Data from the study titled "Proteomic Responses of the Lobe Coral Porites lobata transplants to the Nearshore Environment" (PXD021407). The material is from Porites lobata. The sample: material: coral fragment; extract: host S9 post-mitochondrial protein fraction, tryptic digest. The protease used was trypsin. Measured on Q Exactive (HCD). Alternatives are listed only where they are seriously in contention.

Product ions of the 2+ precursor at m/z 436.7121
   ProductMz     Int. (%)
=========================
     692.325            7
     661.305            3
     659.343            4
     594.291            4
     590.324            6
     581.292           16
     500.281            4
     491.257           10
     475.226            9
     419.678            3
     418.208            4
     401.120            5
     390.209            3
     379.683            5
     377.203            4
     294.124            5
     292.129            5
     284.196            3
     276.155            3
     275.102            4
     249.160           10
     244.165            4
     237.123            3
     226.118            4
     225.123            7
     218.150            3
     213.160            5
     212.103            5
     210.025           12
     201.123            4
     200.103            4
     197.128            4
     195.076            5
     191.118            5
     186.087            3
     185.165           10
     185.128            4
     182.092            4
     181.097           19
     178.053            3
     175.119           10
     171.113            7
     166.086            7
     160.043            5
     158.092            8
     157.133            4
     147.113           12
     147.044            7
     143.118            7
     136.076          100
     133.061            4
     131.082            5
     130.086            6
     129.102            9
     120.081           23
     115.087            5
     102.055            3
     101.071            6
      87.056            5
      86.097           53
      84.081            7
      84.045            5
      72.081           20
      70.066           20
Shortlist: {"YQGFTEK": "good"}
Modified residues: none; Monoisotopic mass: 871.4076 Da; Intensity explained: 37%; Cleavages seen: 4 of 6; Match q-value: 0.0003; Protein match: Uncharacterized protein (PLOB_00044729, A0ABN8PKJ5); Protein positions: 106-112; Organism: Porites lobata
Assigned peaks: 147.11 y_1, 276.16 y_2, 377.20 y_3, 581.29 y_5, 292.13 b_2, 129.10 y_1-H2O, 130.09 y_1-NH3, 692.33 y_6-NH3, 275.10 b_2-NH3, 84.05 imm. E-H2O, 84.08 imm. K-NH3, 101.07 imm. Q, 102.06 imm. E, 120.08 imm. F, 136.08 imm. Y